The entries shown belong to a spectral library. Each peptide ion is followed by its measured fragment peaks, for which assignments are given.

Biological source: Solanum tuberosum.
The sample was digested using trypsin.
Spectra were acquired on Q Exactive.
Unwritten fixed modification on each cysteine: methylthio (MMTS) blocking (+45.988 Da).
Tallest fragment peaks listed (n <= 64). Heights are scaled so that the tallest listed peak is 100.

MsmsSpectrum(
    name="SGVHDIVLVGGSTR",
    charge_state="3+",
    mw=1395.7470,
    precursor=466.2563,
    peaks=[(110.072,9.8,"imm H"),(112.087,2.5,"imm R-NH3"),(115.072,3.6),(120.081,6.0),(127.086,3.0),(129.103,6.0),(130.083,2.0),(141.102,4.3),(143.107,3.7),(147.113,2.2),(157.105,4.5),(158.093,5.8,"y1-NH3"),(159.092,2.1),(169.097,5.0),(171.093,2.2),(175.120,14.6,"y1"),(183.143,2.9),(185.163,8.7),(186.126,26.8),(201.121,2.9),(207.113,9.1),(213.154,2.8),(214.120,7.3,"int. VGG"),(233.150,2.2),(235.107,9.5),(253.094,8.4,"int. HD"),(259.138,5.5,"y2-NH3"),(276.164,3.0,"y2"),(285.123,3.0),(300.676,2.1),(316.119,2.1),(340.690,3.8),(346.168,1.7,"y3-NH3"),(353.194,2.2,"a4"),(359.236,3.1),(363.197,2.9,"y3"),(366.179,3.8,"int. HDI"),(381.188,6.0,"b4"),(390.210,3.4),(420.220,15.0,"y4"),(442.204,2.0),(459.231,2.6,"y5-H2O"),(460.215,5.5,"y5-NH3"),(477.243,100.0,"y5"),(488.283,7.8),(496.215,28.2,"b5"),(550.266,2.5),(563.288,1.8),(576.310,33.5,"y6"),(581.304,9.2,"a6"),(591.289,3.7,"b6-H2O"),(595.283,2.3),(600.346,13.4),(603.309,9.2),(609.299,31.6,"b6"),(680.369,6.3,"a7"),(689.387,8.5,"y7"),(708.366,37.4,"b7"),(716.392,19.0),(722.384,2.2),(793.457,2.6,"a8"),(803.441,1.8,"b8-H2O"),(821.451,12.2,"b8"),(825.443,2.7)]
)
P(correct): 99%

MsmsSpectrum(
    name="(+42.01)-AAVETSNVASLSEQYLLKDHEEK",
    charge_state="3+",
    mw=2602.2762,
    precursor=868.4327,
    peaks=[(101.076,10.2),(102.055,8.1,"imm E"),(110.073,19.0,"imm H"),(120.082,53.6),(129.100,48.9),(130.079,17.1),(136.077,33.3,"imm Y"),(143.115,27.9),(147.110,25.4),(157.105,14.9),(159.088,10.2),(169.109,17.1),(171.108,30.3),(173.117,22.4),(175.113,12.4),(183.130,12.4),(185.100,100.0),(187.118,12.3),(197.127,9.4),(199.125,17.7),(201.120,40.6),(202.078,12.7),(213.117,18.3),(215.133,9.4),(217.112,14.5),(226.122,25.8),(227.132,7.6),(229.119,30.5),(235.110,13.9),(237.136,11.7),(240.126,7.7),(242.138,7.7),(244.131,24.5),(249.108,17.8),(256.164,46.4,"a3"),(258.138,11.0),(267.093,13.2),(276.153,8.2,"y2"),(284.161,64.0,"b3"),(298.180,12.3),(300.145,15.2),(330.186,8.8),(357.207,10.1),(381.212,11.5),(387.189,8.2,"y3-H2O"),(413.201,19.4,"b4"),(513.233,12.0),(542.258,22.3,"y4"),(554.268,10.3),(657.283,16.1,"y5"),(770.881,8.6),(785.379,16.1,"y6"),(859.937,10.4,"y14++"),(895.453,19.4,"y15++"),(898.465,14.0,"y7"),(1011.549,9.2,"y8"),(1045.527,11.3,"y18++"),(1049.556,9.5),(1096.046,15.1,"y19++"),(1107.526,9.1),(1151.567,10.0,"y20-H2O++"),(1160.573,12.4,"y20++"),(1174.613,8.3,"y9"),(1518.746,10.6,"y12")]
)
P(correct): 99%